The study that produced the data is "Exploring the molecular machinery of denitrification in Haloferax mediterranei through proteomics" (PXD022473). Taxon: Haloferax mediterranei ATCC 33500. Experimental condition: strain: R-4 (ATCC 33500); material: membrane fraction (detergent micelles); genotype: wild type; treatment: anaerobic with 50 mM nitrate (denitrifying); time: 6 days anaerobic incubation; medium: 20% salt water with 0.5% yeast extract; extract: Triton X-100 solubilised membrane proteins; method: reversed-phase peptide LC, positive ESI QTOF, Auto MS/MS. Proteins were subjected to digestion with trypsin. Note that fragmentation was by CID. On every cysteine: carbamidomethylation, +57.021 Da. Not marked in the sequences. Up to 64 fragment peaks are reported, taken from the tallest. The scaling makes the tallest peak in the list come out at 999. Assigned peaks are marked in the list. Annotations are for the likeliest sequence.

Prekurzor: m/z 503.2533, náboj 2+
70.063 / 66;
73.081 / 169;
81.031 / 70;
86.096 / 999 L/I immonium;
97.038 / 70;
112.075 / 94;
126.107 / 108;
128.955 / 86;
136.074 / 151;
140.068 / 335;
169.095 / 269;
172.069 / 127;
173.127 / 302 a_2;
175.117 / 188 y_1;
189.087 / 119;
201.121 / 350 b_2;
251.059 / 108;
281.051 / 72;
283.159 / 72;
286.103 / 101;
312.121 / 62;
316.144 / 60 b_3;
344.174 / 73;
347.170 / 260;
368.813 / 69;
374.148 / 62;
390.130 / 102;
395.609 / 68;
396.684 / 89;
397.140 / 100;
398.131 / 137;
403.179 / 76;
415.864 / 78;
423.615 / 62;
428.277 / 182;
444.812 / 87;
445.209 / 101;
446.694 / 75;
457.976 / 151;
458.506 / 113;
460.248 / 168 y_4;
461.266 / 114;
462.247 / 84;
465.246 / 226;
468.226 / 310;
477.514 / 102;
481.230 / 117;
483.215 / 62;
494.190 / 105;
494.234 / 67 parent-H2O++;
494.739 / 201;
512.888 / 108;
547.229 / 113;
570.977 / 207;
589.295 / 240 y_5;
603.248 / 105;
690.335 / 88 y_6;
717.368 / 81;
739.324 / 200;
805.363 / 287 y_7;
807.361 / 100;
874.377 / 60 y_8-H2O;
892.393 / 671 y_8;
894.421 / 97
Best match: ISDTELGDR (good, 90%)
Mass error: +14.5 ppm; Matched intensity: 36%; Backbone bonds with an ion: 6 of 8; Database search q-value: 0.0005; Residues whose order the peaks leave open: L6-D8